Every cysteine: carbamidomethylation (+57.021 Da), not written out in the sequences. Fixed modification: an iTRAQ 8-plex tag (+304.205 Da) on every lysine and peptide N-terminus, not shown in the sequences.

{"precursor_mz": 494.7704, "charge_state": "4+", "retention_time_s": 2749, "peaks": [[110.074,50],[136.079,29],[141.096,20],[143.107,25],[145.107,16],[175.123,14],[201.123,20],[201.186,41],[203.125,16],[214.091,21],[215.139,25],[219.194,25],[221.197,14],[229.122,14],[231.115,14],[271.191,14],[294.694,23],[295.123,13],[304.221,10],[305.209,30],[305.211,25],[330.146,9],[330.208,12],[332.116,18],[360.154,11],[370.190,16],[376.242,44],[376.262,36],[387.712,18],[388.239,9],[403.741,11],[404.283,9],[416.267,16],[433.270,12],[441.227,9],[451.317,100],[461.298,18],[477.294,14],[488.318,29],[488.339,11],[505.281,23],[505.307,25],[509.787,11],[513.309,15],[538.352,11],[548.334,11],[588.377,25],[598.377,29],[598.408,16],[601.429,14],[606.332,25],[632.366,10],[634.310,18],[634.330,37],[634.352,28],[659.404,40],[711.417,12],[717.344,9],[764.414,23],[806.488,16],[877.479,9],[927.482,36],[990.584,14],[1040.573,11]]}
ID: AEELFM[Oxidation]EFAHK
Reliability: 90%
Mods: oxidation on M6
Molecular formula: C76[13C]14H138N20[15N]2O25S
Precursor error: +9.6 ppm
Intensity explained: 28%
Bonds covered: 5 of 10
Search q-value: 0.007
Source protein: Spectrin alpha, erythrocytic 1 (SPTA1, A0ABI7X200)
Taxon: Felis catus
Observed mass: 1975.052 Da
Stretches of unproven order: A1-E3, L4-E7
Ions assigned:
451.32: y1
588.38: y2
294.69: y2(2+)
659.40: y3
330.21: y3(2+)
806.49: y4
403.74: y4(2+)
634.33: b3
477.29: a2
606.33: a3
110.07: imm(H)
305.21: intact tag

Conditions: In terms of species, the sample is from Felis catus. The protein sample was treated with trypsin for digestion. MS instrument: TripleTOF 5600.